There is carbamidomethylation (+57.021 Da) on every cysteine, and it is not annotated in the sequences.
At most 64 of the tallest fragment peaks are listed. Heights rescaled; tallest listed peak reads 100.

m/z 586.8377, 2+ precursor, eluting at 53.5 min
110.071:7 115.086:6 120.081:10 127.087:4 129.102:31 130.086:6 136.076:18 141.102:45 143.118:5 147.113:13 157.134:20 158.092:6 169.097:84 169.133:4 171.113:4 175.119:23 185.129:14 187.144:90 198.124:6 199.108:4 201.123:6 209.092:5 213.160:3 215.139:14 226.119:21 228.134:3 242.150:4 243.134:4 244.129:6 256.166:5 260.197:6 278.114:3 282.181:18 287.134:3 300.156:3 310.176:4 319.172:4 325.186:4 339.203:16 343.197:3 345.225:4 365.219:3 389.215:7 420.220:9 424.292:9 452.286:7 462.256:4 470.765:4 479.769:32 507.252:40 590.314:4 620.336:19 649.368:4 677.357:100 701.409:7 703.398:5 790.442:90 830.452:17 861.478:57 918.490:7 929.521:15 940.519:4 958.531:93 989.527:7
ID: TIPALGLSTSGR (99%)
Error: +4.1 ppm
Matched intensity: 75%
Cleavages seen: 9 of 11
Neutral mass: 1171.661 Da
Order taken from the database: T1-I2, S10-G11
Marked peaks: y1 175.119, y3 319.172, y4 420.220, y5 507.252, y6 620.336, y7 677.357, y8 790.442, y9 861.478, y10 958.531, y10++ 479.769, b2 215.139, y1-NH3 158.092, y10-H2O 940.519, y10-H2O++ 470.765, b4-H2O 365.219, a2 187.144, internal PA-CO 141.102, internal LG-CO 143.118, internal AL-CO 157.134, internal PA 169.097, internal LG 171.113, internal AL 185.129, internal LS 201.123, internal ALG 242.150, internal IPA 282.181, internal PALG 339.203, internal PALGL 452.286

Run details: Organism(s): Homo sapiens. Experimental condition: clinical group: histologically normal; time: adult; material: heart; extract: SDS-PAGE gel protein fractionation; method: gel fractionation, LTQ Orbitrap Elite; fraction: 07. The method of fragmentation was HCD.